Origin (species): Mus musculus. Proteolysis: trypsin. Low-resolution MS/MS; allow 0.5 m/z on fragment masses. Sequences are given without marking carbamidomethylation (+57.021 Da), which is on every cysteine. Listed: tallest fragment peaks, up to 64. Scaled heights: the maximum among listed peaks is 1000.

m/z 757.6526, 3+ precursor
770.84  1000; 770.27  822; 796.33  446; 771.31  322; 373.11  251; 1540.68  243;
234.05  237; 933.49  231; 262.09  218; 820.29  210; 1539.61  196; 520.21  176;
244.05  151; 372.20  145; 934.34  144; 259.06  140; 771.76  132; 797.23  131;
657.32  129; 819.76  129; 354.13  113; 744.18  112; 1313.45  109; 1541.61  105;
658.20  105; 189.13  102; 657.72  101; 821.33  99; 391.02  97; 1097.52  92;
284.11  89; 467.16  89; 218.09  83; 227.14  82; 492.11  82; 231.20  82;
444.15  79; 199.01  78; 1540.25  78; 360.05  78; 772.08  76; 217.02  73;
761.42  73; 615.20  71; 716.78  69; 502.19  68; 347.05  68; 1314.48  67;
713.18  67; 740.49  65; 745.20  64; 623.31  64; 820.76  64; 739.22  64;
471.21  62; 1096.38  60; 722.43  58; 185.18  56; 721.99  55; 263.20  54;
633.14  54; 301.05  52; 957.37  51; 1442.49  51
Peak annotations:
m/z 739.22: y6
m/z 796.33: y7 +G
m/z 933.49: y8 +H
m/z 467.16: y8²⁺
m/z 1096.38: y9 +Y
m/z 1313.45: y11 +GC
m/z 657.32: y11²⁺
m/z 1442.49: y12 +E
m/z 721.99: y12²⁺
m/z 1539.61: y13 +P
m/z 770.27: y13²⁺
m/z 820.29: y14²⁺ +V
m/z 262.09: b2 +CT
m/z 391.02: b3 +E
m/z 520.21: b4 +E
m/z 633.14: b5 +L
m/z 761.42: y13-H2O²⁺
m/z 244.05: b2-H2O
m/z 373.11: b3-H2O
m/z 502.19: b4-H2O
m/z 615.20: b5-H2O
m/z 234.05: a2
m/z 492.11: a4
m/z 797.23: y7 13C
m/z 934.34: y8 13C
m/z 1314.48: y11 13C
Best hit: CTEELVPEGCYHGSGEQYR - 99%
Formula: C94H139N27O35S2 | Precursor mass error: -0.4 ppm | Bond coverage: 11 of 18 | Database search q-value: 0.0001 | From protein: Hepatocyte growth factor-like protein (Mst1, P26928) | Protein positions: 370-388 | Taxon: Mus musculus